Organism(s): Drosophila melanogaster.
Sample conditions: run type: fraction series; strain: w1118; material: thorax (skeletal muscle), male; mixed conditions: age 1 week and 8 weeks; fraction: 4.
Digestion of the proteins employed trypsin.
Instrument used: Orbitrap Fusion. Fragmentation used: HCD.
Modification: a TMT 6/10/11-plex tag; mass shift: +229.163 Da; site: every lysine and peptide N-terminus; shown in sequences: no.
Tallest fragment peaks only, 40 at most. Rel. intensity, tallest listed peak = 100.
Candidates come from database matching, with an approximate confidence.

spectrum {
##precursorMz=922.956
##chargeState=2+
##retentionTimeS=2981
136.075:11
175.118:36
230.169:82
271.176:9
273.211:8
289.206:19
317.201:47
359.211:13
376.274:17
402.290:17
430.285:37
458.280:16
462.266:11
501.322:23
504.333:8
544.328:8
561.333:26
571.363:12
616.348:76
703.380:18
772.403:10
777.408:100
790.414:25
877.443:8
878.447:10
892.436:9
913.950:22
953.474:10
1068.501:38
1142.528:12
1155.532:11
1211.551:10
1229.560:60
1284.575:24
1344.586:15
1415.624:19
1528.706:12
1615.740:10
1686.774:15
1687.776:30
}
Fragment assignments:
- 175.118: y_1 +R
- 462.266: y_4 +SSI
- 561.333: y_5 +V
- 777.408: y_7 +SE
- 892.436: y_8 +D
- 1142.528: y_10 +SY
- 1229.560: y_11 +S
- 1344.586: y_12 +D
- 1415.624: y_13 +A
- 1528.706: y_14 +L
- 317.201: b_1 +S
- 430.285: b_2 +L
- 501.322: b_3 +A
- 616.348: b_4 +D
- 703.380: b_5 +S
- 790.414: b_6 +S
- 953.474: b_7 +Y
- 1068.501: b_8 +D
- 1155.532: b_9 +S
- 1284.575: b_10 +E
- 271.176: y_2-NH3
- 1211.551: y_11-H2O
- 772.403: b_6-H2O
- 289.206: a_1
- 402.290: a_2
- 913.950: parent-H2O²⁺
- 136.075: immonium Y
- 230.169: cleaved tag
Proposed sequence: SLADSSYDSEVSSIR (prob. 99%)
Theoretical neutral mass: 1843.9002 Da; Matched intensity: 83%; Bond coverage: 12 of 14; Species: Drosophila melanogaster; Measured neutral mass: 1843.897 Da